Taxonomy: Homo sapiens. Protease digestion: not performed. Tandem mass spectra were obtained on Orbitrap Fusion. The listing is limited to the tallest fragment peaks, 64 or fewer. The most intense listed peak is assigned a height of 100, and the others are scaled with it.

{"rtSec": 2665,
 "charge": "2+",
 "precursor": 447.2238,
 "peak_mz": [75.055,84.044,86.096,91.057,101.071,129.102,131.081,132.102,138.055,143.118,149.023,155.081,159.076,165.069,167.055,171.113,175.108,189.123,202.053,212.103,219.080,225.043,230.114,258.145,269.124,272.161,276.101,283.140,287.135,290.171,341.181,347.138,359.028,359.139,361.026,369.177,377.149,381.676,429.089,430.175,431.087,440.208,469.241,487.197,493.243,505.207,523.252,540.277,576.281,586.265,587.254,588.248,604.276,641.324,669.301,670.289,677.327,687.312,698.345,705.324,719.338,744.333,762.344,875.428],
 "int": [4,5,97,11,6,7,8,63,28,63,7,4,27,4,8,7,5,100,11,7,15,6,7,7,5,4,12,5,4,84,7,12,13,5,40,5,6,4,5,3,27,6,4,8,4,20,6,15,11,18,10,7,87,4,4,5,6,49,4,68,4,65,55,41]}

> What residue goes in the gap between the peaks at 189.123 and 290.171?
With a residue mass of 101.048, threonine (T) matches the gap of 101.048.

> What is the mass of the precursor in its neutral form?
Take the m/z, subtract 1.00728, multiply what remains by 2, and you get 892.433 Da.

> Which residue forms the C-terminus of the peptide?
Leucine or isoleucine (L/I).

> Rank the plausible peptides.
AM(+15.99)QTGVTGI (99%)

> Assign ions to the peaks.
- 84.044: immonium Q-17
- 86.096: immonium L/I
- 101.071: immonium Q
- 131.081: internal TG-28
- 132.102: y1
- 155.081: b2-64
- 159.076: internal TG
- 171.113: y2-18
- 189.123: y2
- 212.103: internal QT-18
- 219.080: b2
- 230.114: internal QT
- 258.145: internal TGV
- 269.124: internal QTG-18
- 272.161: y3-18
- 276.101: internal M(+15.99)Q
- 283.140: b3-64
- 287.135: internal QTG
- 290.171: y3
- 347.138: b3
- 359.139: internal M(+15.99)QT-18
- 377.149: internal M(+15.99)QT
- 430.175: b4-18
- 487.197: b5-18
- 505.207: b5
- 540.277: b6-64
- 576.281: a6
- 586.265: b6-18
- 587.254: b6-17
- 604.276: b6
- 641.324: b7-64
- 677.327: a7
- 687.312: b7-18
- 698.345: b8-64
- 705.324: b7
- 744.333: b8-18
- 762.344: b8

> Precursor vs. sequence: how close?
Computed m/z 447.2235, giving +0.7 ppm error.

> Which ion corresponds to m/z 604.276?
m/z 604.276: b6, the first 6 residues (AMQTGV), charge 1+.

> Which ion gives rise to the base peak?
For m/z 189.123, the assignment is y2: the last 2 residues (GI), charge 1+.

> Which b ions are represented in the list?
b2, b3, b5, b6, b7 and b8.